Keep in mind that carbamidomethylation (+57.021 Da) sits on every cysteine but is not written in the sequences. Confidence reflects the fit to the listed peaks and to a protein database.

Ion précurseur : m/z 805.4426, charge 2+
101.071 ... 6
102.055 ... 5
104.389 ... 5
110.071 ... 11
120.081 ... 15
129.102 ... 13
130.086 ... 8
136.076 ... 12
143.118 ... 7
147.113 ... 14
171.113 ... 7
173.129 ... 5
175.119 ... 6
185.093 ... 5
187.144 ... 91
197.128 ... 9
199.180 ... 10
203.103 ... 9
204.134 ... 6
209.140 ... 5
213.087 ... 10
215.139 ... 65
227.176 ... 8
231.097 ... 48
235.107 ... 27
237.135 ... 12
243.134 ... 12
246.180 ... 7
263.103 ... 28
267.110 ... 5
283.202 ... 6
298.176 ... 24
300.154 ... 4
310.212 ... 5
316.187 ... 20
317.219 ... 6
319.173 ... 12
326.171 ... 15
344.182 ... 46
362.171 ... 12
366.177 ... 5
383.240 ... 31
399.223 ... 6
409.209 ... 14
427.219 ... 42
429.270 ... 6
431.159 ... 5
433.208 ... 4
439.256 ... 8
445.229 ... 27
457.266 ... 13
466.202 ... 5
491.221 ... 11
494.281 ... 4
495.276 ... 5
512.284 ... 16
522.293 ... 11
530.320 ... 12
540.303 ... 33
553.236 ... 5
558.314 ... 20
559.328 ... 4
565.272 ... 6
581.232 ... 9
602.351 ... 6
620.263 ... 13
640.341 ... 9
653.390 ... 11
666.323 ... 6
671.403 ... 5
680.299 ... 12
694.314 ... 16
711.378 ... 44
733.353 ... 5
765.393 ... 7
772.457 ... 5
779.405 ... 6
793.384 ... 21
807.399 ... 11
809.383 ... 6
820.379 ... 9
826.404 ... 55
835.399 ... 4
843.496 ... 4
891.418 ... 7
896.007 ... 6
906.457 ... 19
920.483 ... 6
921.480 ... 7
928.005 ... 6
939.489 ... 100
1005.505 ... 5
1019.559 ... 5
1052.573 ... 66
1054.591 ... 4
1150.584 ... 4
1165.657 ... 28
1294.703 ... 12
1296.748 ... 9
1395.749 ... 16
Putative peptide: TLTELILDAQEHVK
Match probability: 99%
Also possible: none found
Mods: none | Calculated monoisotopic mass: 1608.8723 Da | Matched intensity: 69% | Bond coverage: 12 of 13 | Species: Homo sapiens | Measured neutral mass: 1608.871 Da
Annotation: 147.113 y1; 246.180 y2; 383.240 y3; 512.284 y4; 640.341 y5; 711.378 y6; 826.404 y7; 939.489 y8; 1052.573 y9; 1165.657 y10; 1294.703 y11; 1395.749 y12; 215.139 b2; 316.187 b3; 445.229 b4; 558.314 b5; 671.403 b6; 129.102 y1-H2O; 130.086 y1-NH3; 809.383 y7-NH3; 921.480 y8-H2O; 197.128 b2-H2O; 298.176 b3-H2O; 427.219 b4-H2O; 540.303 b5-H2O; 653.390 b6-H2O; 187.144 a2; 530.320 a5; 199.180 LI-CO internal; 203.103 TE-CO internal; 209.140 HV-CO internal; 213.087 TE-H2O internal; 227.176 LI internal; 231.097 TE internal; 237.135 HV internal; 243.134 EL internal; 267.110 EH internal; 300.154 LDA internal; 326.171 LTE-H2O internal; 344.182 LTE internal; 366.177 EHV internal; 457.266 LTEL internal; 466.202 AQEH internal; 101.071 immonium Q; 102.055 immonium E; 110.071 immonium H

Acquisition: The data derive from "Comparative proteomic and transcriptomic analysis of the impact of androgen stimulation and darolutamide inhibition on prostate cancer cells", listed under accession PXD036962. Taxonomy: Homo sapiens. The sample: strain: VCaP; material: prostate cancer cell line. Digested with trypsin. Spectra were acquired by HCD fragmentation; the instrument was Q Exactive Plus.